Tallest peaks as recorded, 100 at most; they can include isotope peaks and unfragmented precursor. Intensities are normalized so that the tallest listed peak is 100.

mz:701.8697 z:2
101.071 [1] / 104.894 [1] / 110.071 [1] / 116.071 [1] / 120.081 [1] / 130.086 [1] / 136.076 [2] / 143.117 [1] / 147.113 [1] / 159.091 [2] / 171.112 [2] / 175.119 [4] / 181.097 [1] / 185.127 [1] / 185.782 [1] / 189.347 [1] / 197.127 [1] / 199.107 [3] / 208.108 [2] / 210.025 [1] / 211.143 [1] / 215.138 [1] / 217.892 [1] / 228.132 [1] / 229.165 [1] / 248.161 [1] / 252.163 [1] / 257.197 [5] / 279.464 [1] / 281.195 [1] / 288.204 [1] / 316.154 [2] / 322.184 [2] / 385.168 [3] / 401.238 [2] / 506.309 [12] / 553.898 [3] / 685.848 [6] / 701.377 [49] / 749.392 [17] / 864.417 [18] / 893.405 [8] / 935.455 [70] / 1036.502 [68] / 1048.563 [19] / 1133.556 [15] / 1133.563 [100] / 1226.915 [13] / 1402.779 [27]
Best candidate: VGIPTADQDAIFR (prob. 99%)
Precursor error: -0.3 ppm
Intensity explained: 47%
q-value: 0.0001
Neutral mass: 1401.725 Da
Stretches of unproven order: V1-I3, Q8-D9, A10-I11
Marked peaks:
m/z 175.119: y1
m/z 322.184: y2
m/z 506.309: y4
m/z 749.392: y6
m/z 864.417: y7
m/z 935.455: y8
m/z 1036.502: y9
m/z 1133.556: y10
m/z 143.117: internal GI-28
m/z 171.112: internal GI
m/z 181.097: internal PT-18
m/z 185.127: internal AI
m/z 199.107: internal PT
m/z 211.143: internal IP
m/z 385.168: internal PTAD
m/z 101.071: immonium Q
m/z 120.081: immonium F

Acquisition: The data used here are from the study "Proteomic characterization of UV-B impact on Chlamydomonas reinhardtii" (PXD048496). Taxonomy: Chlamydomonas reinhardtii. Conditions of this sample: material: cells, membrane-enriched pellet; treatment: UV-B; time: 16 h; medium: High Salt Medium. Proteolytic enzyme: trypsin. Data acquired on Q Exactive HF.